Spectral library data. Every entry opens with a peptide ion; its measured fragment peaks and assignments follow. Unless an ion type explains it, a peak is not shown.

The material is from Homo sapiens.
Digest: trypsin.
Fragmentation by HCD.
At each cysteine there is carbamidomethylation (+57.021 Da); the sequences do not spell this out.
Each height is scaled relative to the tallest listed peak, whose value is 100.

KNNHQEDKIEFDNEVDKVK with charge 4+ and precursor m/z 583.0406
#1 m/z = 102.055; y = 23; ann = E immonium
#2 m/z = 110.071; y = 16; ann = H immonium
#3 m/z = 120.081; y = 72; ann = F immonium
#4 m/z = 129.102; y = 100; ann = y1-H2O
#5 m/z = 130.086; y = 20; ann = y1-NH3
#6 m/z = 147.113; y = 17; ann = y1
#7 m/z = 226.119; y = 22; ann = b2-NH3
#8 m/z = 230.077; y = 5; ann = internal-DN
#9 m/z = 244.092; y = 6; ann = internal-NE
#10 m/z = 244.129; y = 27; ann = internal-DK
#11 m/z = 246.183; y = 10; ann = y2
#12 m/z = 340.162; y = 5; ann = b3-NH3
#13 m/z = 343.200; y = 8; ann = internal-VDK
#14 m/z = 374.279; y = 9; ann = y3
#15 m/z = 442.269; y = 5; ann = internal-VDKV
#16 m/z = 477.222; y = 5; ann = b4-NH3
#17 m/z = 489.303; y = 18; ann = y4
#18 m/z = 494.249; y = 9; ann = b4
#19 m/z = 497.741; y = 8; ann = b8^2
#20 m/z = 588.369; y = 10; ann = y5
#21 m/z = 605.276; y = 6; ann = b5-NH3
#22 m/z = 717.409; y = 5; ann = y6
#23 m/z = 732.401; y = 32; ann = y12^2
#24 m/z = 751.355; y = 7; ann = b6
#25 m/z = 831.455; y = 11; ann = y7
#26 m/z = 849.343; y = 6; ann = b7-NH3
#27 m/z = 866.379; y = 10; ann = b7
#28 m/z = 994.483; y = 7; ann = b8
Match confidence: high, 99%

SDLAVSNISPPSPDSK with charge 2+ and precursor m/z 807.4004
#1 m/z = 234.145; y = 10; ann = y2
#2 m/z = 316.150; y = 47; ann = b3
#3 m/z = 387.188; y = 45; ann = b4
#4 m/z = 446.229; y = 16; ann = y4
#5 m/z = 486.257; y = 19; ann = b5
#6 m/z = 727.369; y = 100; ann = y7
#7 m/z = 814.394; y = 62; ann = y8
#8 m/z = 927.488; y = 18; ann = y9
#9 m/z = 1128.552; y = 23; ann = y11
Match confidence: fairly high, 90%